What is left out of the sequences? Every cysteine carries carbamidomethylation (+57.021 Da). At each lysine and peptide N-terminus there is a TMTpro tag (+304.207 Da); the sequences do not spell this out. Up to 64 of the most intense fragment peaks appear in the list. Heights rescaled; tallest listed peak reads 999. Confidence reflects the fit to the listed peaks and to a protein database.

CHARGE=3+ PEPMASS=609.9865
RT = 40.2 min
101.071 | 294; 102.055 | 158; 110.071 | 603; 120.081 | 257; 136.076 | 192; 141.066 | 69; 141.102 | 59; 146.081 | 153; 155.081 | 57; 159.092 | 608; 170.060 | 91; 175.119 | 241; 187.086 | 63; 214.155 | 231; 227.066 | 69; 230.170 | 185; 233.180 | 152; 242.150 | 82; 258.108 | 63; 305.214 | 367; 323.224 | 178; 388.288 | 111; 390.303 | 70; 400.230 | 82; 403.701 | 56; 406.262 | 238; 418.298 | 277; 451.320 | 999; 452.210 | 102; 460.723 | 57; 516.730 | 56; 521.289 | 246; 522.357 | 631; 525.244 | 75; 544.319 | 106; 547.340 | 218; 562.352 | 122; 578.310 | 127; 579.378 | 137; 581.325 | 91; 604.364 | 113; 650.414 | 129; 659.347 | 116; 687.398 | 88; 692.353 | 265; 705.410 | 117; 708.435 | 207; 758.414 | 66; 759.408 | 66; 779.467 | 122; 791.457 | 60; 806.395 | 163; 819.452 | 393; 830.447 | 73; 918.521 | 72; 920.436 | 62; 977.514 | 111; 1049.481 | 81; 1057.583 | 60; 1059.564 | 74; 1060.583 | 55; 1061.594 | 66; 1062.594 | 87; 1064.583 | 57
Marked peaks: 451.320 y1 +K, 522.357 y2 +A, 708.435 y3 +W, 779.467 y4 +A, 406.262 b1 +T, 521.289 b2 +D, 578.310 b3 +G, 692.353 b4 +N, 806.395 b5 +N, 920.436 b6 +N, 1049.481 b7 +E, 102.055 immonium E, 159.092 immonium W, 305.214 intact tag
Call: TDGNNNEAWAK
Estimated confidence: very high
Next best: nothing close
Modifications: only the fixed ones; Backbone bonds with an ion: 10 of 10; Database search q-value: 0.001; Observed mass: 1826.938 Da; Stretches of unproven order: none

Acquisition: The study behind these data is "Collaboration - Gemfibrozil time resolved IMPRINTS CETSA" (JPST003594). Species of origin: Homo sapiens. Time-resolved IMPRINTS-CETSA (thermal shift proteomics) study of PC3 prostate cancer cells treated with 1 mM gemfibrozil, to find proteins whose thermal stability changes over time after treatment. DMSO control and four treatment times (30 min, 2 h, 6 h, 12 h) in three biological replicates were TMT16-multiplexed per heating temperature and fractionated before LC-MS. Conditions of this sample: strain: PC3; fraction: 7. The protease used was trypsin. The instrument was Q Exactive, and the fragmentation method was HCD.